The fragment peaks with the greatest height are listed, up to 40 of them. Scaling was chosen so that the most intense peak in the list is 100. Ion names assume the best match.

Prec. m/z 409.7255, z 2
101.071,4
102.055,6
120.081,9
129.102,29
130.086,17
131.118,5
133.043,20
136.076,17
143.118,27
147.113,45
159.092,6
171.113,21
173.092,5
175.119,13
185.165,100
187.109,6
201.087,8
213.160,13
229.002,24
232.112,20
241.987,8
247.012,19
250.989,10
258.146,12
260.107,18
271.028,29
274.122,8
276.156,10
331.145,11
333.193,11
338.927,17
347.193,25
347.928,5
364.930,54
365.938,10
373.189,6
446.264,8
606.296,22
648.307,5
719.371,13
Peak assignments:
102.055	imm. E
129.102	y1-H2O
130.086	y1-NH3
133.043	imm. C(cam)
147.113	y1
185.165	a2
213.160	b2
258.146	y2-H2O
276.156	y2
331.145	int(C(+57.02)VA)
347.193	y3
373.189	b3
446.264	y4
606.296	y5
719.371	y6
Best hit: VLC(+57.02)VAEK, very strong, 99%
Modified residues: carbamidomethylation on C3
Calculated mass: 817.4368 Da
Precursor error: -0.4 ppm
Share of listed intensity explained: 48%
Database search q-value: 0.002
Order not fixed by the main ion series: none

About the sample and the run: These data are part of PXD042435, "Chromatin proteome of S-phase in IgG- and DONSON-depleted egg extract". The sample was obtained from Xenopus laevis. Conditions of this sample: material: egg extract replicating chromatin; fraction: band 06. Digestion enzyme: trypsin. Measurements were performed with Orbitrap Fusion Lumos as the instrument.